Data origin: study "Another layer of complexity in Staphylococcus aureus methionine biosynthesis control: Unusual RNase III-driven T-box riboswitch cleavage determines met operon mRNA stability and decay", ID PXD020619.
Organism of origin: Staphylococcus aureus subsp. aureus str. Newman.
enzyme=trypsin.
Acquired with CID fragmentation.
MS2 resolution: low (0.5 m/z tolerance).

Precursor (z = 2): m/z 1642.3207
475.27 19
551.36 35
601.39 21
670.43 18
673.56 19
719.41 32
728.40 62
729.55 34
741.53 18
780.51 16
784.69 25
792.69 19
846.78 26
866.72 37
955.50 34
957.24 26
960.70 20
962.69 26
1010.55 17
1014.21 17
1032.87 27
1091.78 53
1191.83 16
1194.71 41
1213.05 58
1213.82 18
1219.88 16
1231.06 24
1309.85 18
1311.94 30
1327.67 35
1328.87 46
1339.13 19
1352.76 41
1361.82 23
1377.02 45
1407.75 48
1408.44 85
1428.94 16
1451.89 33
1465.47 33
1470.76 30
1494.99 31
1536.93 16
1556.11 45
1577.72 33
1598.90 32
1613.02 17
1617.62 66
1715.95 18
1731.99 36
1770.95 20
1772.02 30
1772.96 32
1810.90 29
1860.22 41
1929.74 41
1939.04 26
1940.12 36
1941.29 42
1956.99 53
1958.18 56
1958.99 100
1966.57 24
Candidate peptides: {"ATNALKESNGLIDSVTDDEILEAYQLMTTK": "60%"}
Measured neutral mass: 3282.627 Da
Fragment matches:
mz,ion
955.50,y(8)
1770.95,y(15)
1956.99,y(17)
728.40,b(7)
1327.67,b(13)
1939.04,y(17)-H2O
1194.71,b(12)-H2O
729.55,b(7) iso1
1940.12,y(17)-H2O iso1
1958.18,y(17) iso1